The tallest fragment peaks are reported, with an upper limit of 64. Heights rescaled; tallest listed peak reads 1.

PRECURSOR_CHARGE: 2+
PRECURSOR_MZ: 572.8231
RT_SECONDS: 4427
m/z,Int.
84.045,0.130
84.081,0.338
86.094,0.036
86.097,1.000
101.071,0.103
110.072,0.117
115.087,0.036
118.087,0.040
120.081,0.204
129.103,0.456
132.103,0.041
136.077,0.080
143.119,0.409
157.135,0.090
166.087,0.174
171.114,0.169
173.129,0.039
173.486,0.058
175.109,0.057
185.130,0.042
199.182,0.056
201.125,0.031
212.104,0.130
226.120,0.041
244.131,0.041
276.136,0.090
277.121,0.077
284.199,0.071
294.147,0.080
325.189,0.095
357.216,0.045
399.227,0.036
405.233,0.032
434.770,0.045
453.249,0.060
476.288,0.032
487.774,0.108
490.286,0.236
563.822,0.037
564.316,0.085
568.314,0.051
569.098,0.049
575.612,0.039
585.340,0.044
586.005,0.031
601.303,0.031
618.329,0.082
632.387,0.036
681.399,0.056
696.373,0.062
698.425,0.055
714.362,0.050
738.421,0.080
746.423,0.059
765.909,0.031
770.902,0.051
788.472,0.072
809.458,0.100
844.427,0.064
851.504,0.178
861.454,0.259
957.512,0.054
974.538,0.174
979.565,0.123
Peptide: GLIDKPNLQF (firm, 99%)
Modified residues: none; Molecular formula: C53H85N13O15; Precursor error: +2.5 ppm; Intensity explained: 70%; Bond coverage: 7 of 9; Protein's organism: Homo sapiens; Observed mass: 1143.632 Da; Order not fixed by the main ion series: G1-L2, P6-N7
Assignments: 84.045: imm Q-17; 84.081: imm K-17; 86.097: imm L/I; 101.071: imm Q; 120.081: imm F; 143.119: a2; 166.087: y1; 171.114: b2; 212.104: int. PN; 244.131: int. DK; 276.136: y2-18; 277.121: y2-17; 284.199: b3; 294.147: y2; 325.189: int. PNL; 357.216: int. IDK; 399.227: b4; 453.249: int. PNLQ; 487.774: y8^2+; 490.286: b9^2+; 563.822: precursor-18^2+; 564.316: precursor-17^2+; 601.303: y5-17; 618.329: y5; 738.421: b7; 746.423: y6; 844.427: y7-17; 851.504: b8; 861.454: y7; 957.512: y8-17; 974.538: y8; 979.565: b9

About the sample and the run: The sample was prepared from Homo sapiens. Sample details: run type: fraction series; strain: SK-N-MC expressing HLA-A*02:01; material: cells; health: Ewing sarcoma; treatment: interferon gamma; dose: 100 IU/mL; time: 24 h; extract: HLA class I peptides (bb7.2 immunoprecipitation); fraction: 3. Keep in mind that nobody digested this sample with a protease before measuring it. Setup: Orbitrap Fusion, HCD.